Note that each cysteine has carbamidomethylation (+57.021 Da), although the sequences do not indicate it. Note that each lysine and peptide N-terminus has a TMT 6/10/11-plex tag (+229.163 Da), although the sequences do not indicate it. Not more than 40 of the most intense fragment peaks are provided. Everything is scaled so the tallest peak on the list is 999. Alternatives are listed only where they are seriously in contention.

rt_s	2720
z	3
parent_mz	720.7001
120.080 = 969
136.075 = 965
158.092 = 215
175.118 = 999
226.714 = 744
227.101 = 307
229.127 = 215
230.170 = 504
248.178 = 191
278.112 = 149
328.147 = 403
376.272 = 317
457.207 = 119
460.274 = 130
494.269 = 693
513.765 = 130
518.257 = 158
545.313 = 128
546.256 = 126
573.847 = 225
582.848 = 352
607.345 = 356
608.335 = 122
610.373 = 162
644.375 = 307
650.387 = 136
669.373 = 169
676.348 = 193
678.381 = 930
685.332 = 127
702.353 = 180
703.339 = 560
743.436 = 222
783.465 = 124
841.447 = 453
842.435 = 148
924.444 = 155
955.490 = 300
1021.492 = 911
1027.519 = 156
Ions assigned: 120.08 is immonium F, 136.08 is immonium Y, 158.09 is y(1)-NH3, 175.12 is y(1), 230.17 is whole tag, 278.11 is internal YN, 460.27 is b(2), 518.26 is internal PSSVF, 607.35 is b(3), 650.39 is a(4), 678.38 is b(4), 841.45 is b(5), 924.44 is y(8), 955.49 is b(6), 1021.49 is y(9)
Assignment: MVFAYNALPSSVFEAER
Conf.: very strong
Alternative assignments: none found
Modifications: only the fixed ones
Calculated monoisotopic mass: 2159.0924 Da
Mass error: -6.5 ppm
Share of listed intensity explained: 53%
Cleavages seen: 8 of 16

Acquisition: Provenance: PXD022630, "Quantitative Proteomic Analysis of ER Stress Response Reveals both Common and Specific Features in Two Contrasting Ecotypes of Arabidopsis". The sample derives from Arabidopsis thaliana. Experimental condition: material: whole seedlings. The sample was digested using trypsin. MS instrument: Q Exactive | fragmentation: HCD.